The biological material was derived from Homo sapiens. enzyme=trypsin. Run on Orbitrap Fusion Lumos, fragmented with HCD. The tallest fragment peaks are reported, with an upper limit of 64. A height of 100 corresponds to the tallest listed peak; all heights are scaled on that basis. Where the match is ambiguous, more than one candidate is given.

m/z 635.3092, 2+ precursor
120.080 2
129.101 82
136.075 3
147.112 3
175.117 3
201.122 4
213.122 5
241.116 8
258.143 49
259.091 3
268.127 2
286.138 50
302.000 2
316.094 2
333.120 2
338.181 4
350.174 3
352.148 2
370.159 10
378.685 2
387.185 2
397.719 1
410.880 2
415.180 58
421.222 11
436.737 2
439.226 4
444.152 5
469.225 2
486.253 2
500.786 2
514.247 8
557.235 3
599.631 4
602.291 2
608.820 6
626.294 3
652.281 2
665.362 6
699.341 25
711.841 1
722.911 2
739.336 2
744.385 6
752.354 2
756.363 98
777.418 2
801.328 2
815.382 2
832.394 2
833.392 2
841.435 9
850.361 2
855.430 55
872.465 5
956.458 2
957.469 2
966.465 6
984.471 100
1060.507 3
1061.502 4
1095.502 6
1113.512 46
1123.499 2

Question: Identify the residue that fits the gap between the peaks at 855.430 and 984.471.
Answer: The peaks are 129.041 apart, matching glutamate (E) with residue mass 129.043.

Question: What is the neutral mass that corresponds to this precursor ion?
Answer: A neutral mass of 1268.604 Da follows from (m/z − 1.00728) × 2.

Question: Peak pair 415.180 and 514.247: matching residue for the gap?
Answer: The gap amounts to 99.067; the matching residue is valine (V) at residue mass 99.068.

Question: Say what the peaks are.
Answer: 129.101 [a1] | 136.075 [Y immonium] | 175.117 [y1] | 258.143 [a2] | 259.091 [internal EE] | 268.127 [b2-18] | 286.138 [b2] | 338.181 [y2] | 350.174 [y5^2] | 378.685 [y6^2] | 387.185 [a3] | 415.180 [b3] | 439.226 [y3] | 486.253 [a4] | 514.247 [b4] | 602.291 [y4] | 626.294 [prec-18^2] | 699.341 [y5] | 739.336 [y6-17] | 756.363 [y6] | 855.430 [y7] | 966.465 [y8-18] | 984.471 [y8] | 1095.502 [b9] | 1113.512 [y9]

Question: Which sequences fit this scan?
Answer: [Carbamidomethyl]-VEEVGPYTYR
Confidence in the match: 85%